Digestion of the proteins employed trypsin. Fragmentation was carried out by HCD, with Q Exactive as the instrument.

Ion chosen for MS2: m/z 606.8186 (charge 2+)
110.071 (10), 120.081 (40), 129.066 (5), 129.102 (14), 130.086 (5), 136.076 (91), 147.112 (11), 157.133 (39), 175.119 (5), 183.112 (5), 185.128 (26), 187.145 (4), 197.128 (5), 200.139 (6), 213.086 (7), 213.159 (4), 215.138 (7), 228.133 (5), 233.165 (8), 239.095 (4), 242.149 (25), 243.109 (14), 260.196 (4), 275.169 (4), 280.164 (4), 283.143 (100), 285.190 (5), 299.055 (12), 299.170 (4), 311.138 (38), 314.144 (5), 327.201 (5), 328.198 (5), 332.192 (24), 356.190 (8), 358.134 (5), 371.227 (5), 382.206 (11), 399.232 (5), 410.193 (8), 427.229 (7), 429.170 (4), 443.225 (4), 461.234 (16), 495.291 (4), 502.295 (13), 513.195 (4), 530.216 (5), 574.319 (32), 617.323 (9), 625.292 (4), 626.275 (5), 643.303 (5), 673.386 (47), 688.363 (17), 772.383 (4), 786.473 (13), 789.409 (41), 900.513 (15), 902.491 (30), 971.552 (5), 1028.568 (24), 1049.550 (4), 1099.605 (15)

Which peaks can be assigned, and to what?
y1 +K = 147.112; y2 +L = 260.196; y4 +NQ = 502.295; y5 +D = 617.323; y6 +A = 688.363; y7 +T = 789.409; y8 +I = 902.491; y9 +F = 1049.550; b2 +YF = 311.138; y1-H2O = 129.102; y1-NH3 = 130.086; y3-NH3 = 371.227; y7-NH3 = 772.383; a2 = 283.143; internal IT-CO = 187.145; internal IT-H2O = 197.128; internal IT = 215.138; internal QL = 242.149; internal NQ = 243.109; internal NQL = 356.190; internal DNQ = 358.134; internal ADNQ = 429.170; imm(F) = 120.081; imm(Y) = 136.076

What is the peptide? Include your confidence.
YFITADNQLK [very strong, 99%]

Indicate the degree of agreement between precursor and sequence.
With a calculated m/z of 606.8166, the error comes to +3.3 ppm.

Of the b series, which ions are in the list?
b2.

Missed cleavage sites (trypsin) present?
The peptide contains none.

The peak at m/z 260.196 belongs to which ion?
The peak at m/z 260.196 is assigned to y2, which represents the last 2 residues (LK), charge 1+.